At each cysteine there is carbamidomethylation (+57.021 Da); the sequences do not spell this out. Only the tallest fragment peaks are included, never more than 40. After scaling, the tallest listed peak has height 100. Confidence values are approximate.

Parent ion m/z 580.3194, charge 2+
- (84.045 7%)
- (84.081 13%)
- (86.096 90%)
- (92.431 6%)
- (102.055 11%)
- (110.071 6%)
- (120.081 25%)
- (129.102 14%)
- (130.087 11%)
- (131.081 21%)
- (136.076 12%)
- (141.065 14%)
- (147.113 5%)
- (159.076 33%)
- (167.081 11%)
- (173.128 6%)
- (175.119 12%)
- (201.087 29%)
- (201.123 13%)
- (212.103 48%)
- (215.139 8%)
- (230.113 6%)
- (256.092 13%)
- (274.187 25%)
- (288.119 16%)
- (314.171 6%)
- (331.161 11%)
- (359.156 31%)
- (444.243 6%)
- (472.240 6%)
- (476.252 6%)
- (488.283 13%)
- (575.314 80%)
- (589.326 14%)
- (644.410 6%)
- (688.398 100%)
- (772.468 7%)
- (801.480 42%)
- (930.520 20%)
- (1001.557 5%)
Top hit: ASAEILSVDRV
ID confidence: confident, 99%
PTMs: none
Chemical formula: C49H86N14O18
Monoisotopic mass: 1158.6245 Da
Precursor error: -0.2 ppm
Matched intensity: 79%
Backbone bonds with an ion: 7 of 10
From protein: Exodeoxyribonuclease 7 large subunit (xseA, O25039)
Precursor neutral mass: 1158.624 Da
Residues the ladder does not order: A1-S2, V8-D9, R10-V11
Assignments:
imm. E-H2O: 84.045
imm. L/I: 86.096
imm. E: 102.055
a2: 131.081
b2-H2O: 141.065
b2: 159.076
internal LS-CO: 173.128
internal AE: 201.087
internal LS: 201.123
b3-H2O: 212.103
b3: 230.113
y2: 274.187
internal SAE: 288.119
internal AEI: 314.171
a4: 331.161
b4: 359.156
a5: 444.243
b5: 472.240
y4: 488.283
y5: 575.314
y6: 688.398
y7: 801.480
y8: 930.520
y9: 1001.557

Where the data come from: The study profiles the whole proteomes of 7 Helicobacter pylori strains by LC-MS/MS. It searches the data against a non-redundant tryptic peptide database built from 52 sequenced H. pylori genomes, so that strains without a sequenced genome can also be analysed. Strains are clustered by proteome profile and compared with genome-based clustering, and phosphorylation sites are identified. Proteolysis: trypsin.